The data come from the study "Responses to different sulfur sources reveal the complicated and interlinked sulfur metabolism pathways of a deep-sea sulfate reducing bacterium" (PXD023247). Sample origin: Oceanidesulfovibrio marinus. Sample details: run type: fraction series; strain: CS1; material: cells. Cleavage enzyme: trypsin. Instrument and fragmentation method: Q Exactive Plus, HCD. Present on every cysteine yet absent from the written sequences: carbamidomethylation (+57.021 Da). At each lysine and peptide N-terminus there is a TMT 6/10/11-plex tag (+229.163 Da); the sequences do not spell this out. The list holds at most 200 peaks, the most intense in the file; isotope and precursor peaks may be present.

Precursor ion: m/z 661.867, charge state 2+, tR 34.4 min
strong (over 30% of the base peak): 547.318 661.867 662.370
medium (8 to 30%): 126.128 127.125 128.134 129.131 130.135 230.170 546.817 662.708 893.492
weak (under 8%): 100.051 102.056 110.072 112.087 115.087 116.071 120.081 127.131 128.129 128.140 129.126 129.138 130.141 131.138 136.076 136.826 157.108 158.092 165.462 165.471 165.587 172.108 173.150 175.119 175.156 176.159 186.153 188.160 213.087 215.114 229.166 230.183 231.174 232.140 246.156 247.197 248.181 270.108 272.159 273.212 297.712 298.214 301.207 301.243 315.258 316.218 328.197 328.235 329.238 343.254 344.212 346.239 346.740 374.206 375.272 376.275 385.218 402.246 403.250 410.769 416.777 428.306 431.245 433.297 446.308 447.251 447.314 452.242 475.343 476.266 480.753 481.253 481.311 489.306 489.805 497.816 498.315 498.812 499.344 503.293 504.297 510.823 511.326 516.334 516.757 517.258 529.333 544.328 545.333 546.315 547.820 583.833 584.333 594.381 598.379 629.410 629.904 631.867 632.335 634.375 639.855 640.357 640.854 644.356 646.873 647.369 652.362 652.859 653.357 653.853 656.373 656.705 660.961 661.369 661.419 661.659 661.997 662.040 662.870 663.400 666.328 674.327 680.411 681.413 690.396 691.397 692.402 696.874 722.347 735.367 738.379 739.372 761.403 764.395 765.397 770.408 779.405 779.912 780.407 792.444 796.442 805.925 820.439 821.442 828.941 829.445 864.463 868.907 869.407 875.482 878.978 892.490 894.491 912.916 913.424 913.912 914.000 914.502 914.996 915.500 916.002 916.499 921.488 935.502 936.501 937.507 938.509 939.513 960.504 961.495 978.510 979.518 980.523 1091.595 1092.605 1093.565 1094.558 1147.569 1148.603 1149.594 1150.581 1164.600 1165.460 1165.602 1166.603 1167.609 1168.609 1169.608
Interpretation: NSIFETGLGR
Chance of being right: 99%
PTMs: only the fixed ones
Chemical formula: C55[13C]4H96N15[15N]O18
Calculated monoisotopic mass: 1321.7193 Da
Matched intensity: 64%
Bonds covered: 9 of 9
Order not fixed by the main ion series: none
Annotation: 102.056 (immonium E), 112.087 (immonium R-NH3), 120.081 (immonium F), 126.128 (reporter), 127.125 (reporter), 127.131 (reporter), 128.129 (reporter), 128.134 (reporter), 128.140 (reporter), 129.126 (reporter), 129.131 (reporter), 129.138 (reporter), 130.135 (reporter), 130.141 (reporter), 131.138 (reporter), 157.108 (y1-H2O+), 158.092 (y1-NH3+), 175.119 (y1+), 215.114 (y2-NH3+), 230.170 (intact tag), 231.174 (intact tag M+1), 232.140 (y2+), 272.159 (TGL internal), 316.218 (a1+), 328.197 (y3-NH3+), 344.212 (b1+), 385.218 (y4-NH3+), 402.246 (y4+), 431.245 (b2+), 503.293 (y5+), 504.297 (y5+ M+1), 516.334 (a3+), 544.328 (b3+), 545.333 (b3+ M+1), 632.335 (y6+), 652.859 (prec-H2O++), 653.357 (prec-NH3++), 653.853 (prec-NH3++ M+1), 661.867 (prec++), 662.370 (prec++ M+1), 662.870 (prec++ M+2), 663.400 (a4+), 691.397 (b4+), 692.402 (b4+ M+1), 779.405 (y7+), 780.407 (y7+ M+1), 792.444 (a5+), 820.439 (b5+), 821.442 (b5+ M+1), 892.490 (y8+), 893.492 (a6+), 894.491 (a6+ M+1), 921.488 (b6+), 960.504 (b7-H2O+), 978.510 (b7+), 979.518 (b7+ M+1), 980.523 (b7+ M+2), 1091.595 (b8+), 1092.605 (b8+ M+1)